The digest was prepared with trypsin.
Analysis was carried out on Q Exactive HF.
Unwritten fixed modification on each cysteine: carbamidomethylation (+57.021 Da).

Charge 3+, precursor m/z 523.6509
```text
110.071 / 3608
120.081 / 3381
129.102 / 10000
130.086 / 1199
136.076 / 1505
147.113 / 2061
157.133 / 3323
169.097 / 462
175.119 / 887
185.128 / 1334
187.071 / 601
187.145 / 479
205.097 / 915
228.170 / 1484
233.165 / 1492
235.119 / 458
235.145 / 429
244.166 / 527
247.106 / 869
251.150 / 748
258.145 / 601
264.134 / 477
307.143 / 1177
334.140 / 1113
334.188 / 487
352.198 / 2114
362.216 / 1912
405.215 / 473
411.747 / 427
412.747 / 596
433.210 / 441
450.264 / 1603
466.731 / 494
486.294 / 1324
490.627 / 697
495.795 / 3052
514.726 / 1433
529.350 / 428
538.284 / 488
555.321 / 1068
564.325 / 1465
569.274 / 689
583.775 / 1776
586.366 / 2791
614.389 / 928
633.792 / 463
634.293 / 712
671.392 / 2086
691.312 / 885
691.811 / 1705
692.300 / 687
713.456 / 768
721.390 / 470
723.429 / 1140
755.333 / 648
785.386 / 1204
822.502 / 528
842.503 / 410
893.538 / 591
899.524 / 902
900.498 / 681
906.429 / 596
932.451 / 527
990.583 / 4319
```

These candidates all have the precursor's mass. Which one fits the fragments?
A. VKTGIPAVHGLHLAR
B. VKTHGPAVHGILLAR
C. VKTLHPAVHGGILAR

Choice C, VKTLHPAVHGGILAR. b and y ions matched in the spectrum: 3 for A, 3 for B and 13 for C.

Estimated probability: 99%
Labelled peaks: 110.07 -> H immonium, 175.12 -> y1, 228.17 -> b2, 334.19 -> internal-TLH-H2O, 352.20 -> internal-TLH, 362.22 -> y7++, 411.75 -> y8++, 490.63 -> y14+++, 495.80 -> y10++, 529.35 -> y5, 564.33 -> y11++, 586.37 -> y6, 671.39 -> y13++, 723.43 -> y7, 822.50 -> y8, 893.54 -> y9, 990.58 -> y10